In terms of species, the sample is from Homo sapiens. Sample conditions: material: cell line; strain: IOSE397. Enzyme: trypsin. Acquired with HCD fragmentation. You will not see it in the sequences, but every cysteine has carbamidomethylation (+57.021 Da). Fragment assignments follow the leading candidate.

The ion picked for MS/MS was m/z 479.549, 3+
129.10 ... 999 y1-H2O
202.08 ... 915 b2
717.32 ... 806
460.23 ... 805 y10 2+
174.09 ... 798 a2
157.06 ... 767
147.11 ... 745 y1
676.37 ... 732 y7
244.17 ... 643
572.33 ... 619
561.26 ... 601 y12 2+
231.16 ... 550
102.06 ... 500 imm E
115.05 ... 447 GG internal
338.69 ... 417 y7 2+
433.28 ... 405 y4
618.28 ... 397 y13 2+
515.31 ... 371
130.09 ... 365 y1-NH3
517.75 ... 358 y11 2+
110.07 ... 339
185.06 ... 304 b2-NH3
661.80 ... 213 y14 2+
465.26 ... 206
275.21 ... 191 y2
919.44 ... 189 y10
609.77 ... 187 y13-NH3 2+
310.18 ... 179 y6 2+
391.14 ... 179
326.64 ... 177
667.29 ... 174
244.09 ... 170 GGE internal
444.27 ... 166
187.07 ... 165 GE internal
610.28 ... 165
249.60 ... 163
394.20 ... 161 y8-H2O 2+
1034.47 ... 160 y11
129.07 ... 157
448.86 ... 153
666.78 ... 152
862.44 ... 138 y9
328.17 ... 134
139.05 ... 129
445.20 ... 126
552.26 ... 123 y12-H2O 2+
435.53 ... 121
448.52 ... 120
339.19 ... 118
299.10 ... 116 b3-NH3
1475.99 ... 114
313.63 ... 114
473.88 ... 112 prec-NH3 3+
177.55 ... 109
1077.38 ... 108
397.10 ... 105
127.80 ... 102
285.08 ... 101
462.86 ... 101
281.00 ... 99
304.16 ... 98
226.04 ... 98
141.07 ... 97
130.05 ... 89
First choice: NSNSDGGEGGEGTKK
Probability: 99%
Competing matches: none
Chemical formula: C54H89N19O27
Theoretical neutral mass: 1435.6175 Da
Source protein: ADP-ribosylation factor GTPase-activating protein 1 (ARFGAP1, Q8N6T3)
Location: 375-389
Species: Homo sapiens
Order taken from the database: G7-E8, G10-E11, G12-T13